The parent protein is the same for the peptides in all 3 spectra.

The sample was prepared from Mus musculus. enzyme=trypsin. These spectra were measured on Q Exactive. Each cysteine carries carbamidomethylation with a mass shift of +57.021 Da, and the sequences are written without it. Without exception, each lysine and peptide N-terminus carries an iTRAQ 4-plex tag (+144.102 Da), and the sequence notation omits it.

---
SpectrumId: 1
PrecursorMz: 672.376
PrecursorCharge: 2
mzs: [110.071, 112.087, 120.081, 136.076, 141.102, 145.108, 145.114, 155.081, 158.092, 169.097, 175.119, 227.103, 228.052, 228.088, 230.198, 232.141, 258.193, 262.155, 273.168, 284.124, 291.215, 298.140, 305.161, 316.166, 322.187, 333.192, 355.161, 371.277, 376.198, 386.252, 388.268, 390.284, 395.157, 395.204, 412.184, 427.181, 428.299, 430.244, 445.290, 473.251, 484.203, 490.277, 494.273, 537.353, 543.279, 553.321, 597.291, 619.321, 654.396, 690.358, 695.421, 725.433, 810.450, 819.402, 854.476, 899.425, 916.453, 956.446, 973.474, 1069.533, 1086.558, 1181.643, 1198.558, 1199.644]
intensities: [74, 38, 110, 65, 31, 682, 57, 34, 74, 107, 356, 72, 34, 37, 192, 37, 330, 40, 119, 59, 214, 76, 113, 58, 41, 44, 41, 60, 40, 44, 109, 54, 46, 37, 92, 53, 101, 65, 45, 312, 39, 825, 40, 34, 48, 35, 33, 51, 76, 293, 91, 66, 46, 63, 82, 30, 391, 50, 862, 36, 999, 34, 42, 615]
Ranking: {"ILGPEAEPAFR": "99%"}
Peak annotations:
175.12 y1
322.19 y2
490.28 y4
619.32 y5
690.36 y6
819.40 y7
916.45 y8
973.47 y9
1086.56 y10
258.19 b1
371.28 b2
428.30 b3
654.40 b5
725.43 b6
854.48 b7
158.09 y1-NH3
305.16 y2-NH3
376.20 y3-NH3
473.25 y4-NH3
899.43 y8-NH3
956.45 y9-NH3
1069.53 y10-NH3
230.20 a1
141.10 int PA-CO
155.08 int GP
169.10 int PA
227.10 int PE
284.12 int GPE
298.14 int PEA
316.17 int PAF
355.16 int GPEA
427.18 int PEAE
112.09 immonium R-NH3
120.08 immonium F
145.11 intact tag

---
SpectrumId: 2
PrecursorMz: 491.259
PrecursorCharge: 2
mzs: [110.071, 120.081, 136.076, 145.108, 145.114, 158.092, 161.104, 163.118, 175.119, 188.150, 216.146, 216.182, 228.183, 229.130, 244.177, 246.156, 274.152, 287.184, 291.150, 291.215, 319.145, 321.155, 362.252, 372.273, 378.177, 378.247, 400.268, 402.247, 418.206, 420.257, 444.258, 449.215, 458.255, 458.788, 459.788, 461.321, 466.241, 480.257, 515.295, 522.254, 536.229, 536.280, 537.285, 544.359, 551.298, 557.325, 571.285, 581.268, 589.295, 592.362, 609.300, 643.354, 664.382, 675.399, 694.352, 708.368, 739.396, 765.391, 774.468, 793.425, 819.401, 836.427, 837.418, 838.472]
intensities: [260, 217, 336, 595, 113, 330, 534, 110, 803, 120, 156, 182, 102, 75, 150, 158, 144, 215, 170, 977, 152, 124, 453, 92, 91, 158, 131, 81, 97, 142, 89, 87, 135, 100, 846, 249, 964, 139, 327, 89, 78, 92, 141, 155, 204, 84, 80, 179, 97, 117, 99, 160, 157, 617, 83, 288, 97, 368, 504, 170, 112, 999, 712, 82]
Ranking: {"EVESFAR": "98%"}
Peak annotations:
175.12 y1
246.16 y2
480.26 y4
609.30 y5
708.37 y6
274.15 b1
589.30 b4
158.09 y1-NH3
229.13 y2-NH3
571.29 b4-H2O
120.08 immonium F
145.11 intact tag

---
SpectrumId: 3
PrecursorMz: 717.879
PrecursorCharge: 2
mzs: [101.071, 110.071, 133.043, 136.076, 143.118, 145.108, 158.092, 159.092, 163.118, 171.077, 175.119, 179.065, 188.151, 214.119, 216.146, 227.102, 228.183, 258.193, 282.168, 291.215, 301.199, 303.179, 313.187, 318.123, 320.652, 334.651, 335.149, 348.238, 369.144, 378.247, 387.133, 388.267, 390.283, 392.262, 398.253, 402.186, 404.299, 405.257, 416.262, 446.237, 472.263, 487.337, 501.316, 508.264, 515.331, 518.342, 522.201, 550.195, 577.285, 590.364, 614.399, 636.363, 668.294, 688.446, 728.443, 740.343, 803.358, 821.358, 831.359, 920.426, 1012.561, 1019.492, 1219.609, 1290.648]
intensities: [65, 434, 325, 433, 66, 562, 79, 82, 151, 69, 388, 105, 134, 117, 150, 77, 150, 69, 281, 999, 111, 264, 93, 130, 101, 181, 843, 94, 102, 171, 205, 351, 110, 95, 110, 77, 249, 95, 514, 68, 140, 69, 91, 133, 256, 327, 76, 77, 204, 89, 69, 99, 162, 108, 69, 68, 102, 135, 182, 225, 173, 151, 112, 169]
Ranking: {"ASLVVNVASDCR": "99%"}
Peak annotations:
175.12 y1
335.15 y2
821.36 y7
920.43 y8
1019.49 y9
1219.61 y11
216.15 b1
303.18 b2
416.26 b3
515.33 b4
614.40 b5
728.44 b6
158.09 y1-NH3
318.12 y2-NH3
398.25 b3-H2O
188.15 a1
388.27 a3
487.34 a4
313.19 int VVN
133.04 immonium C(cam)
145.11 intact tag

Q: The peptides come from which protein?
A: Probable glutathione peroxidase 8 (Gpx8, Q9D7B7).

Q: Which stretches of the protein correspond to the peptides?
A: ASLVVNVASDCR (69-80), EVESFAR (121-127), ILGPEAEPAFR (142-152).

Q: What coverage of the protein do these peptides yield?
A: The coverage comes to 30 of 209 residues, or 14%.